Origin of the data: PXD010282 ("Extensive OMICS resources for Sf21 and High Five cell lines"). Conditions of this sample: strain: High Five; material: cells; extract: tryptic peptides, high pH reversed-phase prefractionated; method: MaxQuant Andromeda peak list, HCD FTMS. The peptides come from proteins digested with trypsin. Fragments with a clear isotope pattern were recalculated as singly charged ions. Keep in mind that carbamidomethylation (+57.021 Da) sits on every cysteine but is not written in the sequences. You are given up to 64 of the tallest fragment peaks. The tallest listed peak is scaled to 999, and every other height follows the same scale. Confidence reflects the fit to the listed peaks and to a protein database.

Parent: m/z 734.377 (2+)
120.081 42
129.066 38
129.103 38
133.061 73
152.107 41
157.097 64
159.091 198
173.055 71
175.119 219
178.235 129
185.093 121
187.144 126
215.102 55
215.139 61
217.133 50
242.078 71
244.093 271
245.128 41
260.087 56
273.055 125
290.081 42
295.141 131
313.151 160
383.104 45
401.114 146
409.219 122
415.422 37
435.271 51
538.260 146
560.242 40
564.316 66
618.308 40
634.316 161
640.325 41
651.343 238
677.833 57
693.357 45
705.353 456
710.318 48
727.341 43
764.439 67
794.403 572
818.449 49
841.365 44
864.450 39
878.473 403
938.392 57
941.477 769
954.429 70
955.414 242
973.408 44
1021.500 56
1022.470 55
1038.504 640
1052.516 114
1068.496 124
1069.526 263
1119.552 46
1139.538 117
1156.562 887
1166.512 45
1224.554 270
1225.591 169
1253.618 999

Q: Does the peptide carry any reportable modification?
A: None to report.

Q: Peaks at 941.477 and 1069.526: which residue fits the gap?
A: The spacing of 128.049 matches glutamine (Q), whose residue mass is 128.059.

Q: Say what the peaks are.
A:
ion	m/z
y1 +R	175.119
y3 +FI	435.271
y4 +E	564.316
y5 +E	693.357
y6 +T	794.403
y7 +F	941.477
y8 +Q	1069.526
y9 +S	1156.562
y10 +P	1253.618
y11++ +T	677.833
b2 +LT	215.139
y8-NH3	1052.516
y9-NH3	1139.538
y10-H2O++	618.308
a2	187.144
int PS-CO	157.097
int PS	185.093
int PSQ-H2O	295.141
int PSQ	313.151
F immonium	120.081

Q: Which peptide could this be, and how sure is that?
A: LTPSQFTEEFIR (confidence 0.99)

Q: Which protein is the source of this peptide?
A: [histone H3]-dimethyl-L-lysine(36) demethylase (LOC113497978, A0A7E5VZW1, Trichoplusia ni), residues 142 to 153.

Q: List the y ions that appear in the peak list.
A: y1, y3, y4, y5, y6, y7, y8, y9, y10 and y11.